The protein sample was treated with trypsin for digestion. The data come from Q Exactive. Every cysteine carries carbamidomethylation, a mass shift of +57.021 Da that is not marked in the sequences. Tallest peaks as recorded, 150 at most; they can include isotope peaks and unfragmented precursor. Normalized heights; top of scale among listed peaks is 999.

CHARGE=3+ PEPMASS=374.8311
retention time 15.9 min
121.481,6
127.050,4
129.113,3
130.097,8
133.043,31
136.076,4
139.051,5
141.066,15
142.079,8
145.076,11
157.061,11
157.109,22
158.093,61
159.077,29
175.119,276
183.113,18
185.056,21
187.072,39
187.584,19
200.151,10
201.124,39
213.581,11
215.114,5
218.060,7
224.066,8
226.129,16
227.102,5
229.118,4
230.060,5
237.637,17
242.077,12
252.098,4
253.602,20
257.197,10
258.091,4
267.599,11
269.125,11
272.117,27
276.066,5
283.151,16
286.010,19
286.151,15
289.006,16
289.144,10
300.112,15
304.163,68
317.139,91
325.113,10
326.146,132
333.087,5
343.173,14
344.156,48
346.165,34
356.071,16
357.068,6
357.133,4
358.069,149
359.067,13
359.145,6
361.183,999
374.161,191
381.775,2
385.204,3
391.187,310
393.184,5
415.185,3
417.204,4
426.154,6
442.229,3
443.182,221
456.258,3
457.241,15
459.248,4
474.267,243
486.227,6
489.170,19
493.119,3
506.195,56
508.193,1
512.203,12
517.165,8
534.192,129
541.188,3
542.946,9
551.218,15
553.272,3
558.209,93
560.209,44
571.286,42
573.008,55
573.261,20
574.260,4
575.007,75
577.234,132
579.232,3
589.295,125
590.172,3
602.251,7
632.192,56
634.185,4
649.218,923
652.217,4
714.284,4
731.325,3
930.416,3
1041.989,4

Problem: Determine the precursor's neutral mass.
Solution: 1121.471 Da = 3 × (m/z − 1.00728).

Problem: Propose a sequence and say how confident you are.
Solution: RCGCDLGER (prob. 99%)

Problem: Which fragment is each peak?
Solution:
  361.18 y3+
  649.22 b5+
  175.12 y1+
  474.27 y4+
  534.19 b4+
  589.30 y5+
  317.14 b2+
  304.16 y2+
  158.09 y1-NH3+
  632.19 b5-NH3+
  506.20 a4+
  344.16 y3-NH3+
  571.29 y5-H2O+
  187.07 int GE
  201.12 int DL-CO
  346.17 a3+
  133.04 C(cam) immonium
  159.08 int GE-CO
  157.11 y1-H2O+
  187.58 b3++
  237.64 y4++
  286.15 y2-H2O+
  300.11 b2-NH3+
  457.24 y4-NH3+
  343.17 y3-H2O+
  267.60 b4++
  325.11 b5++
  289.14 a2+
  517.17 b4-NH3+
  218.06 int CG
  276.07 int CD
  333.09 int GCD
  229.12 int DL
  357.13 b3-NH3+
  129.11 a1+
  493.12 int CGCD
  456.26 y4-H2O+
  415.19 int DLGE

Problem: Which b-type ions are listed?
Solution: b2, b3, b4 and b5.

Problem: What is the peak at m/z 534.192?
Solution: The signal at m/z 534.192 is annotated b4+: the first 4 residues (RCGC), charge 1+.

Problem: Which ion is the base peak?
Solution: The peak at m/z 361.183 is assigned to y3+, which represents the last 3 residues (GER), charge 1+.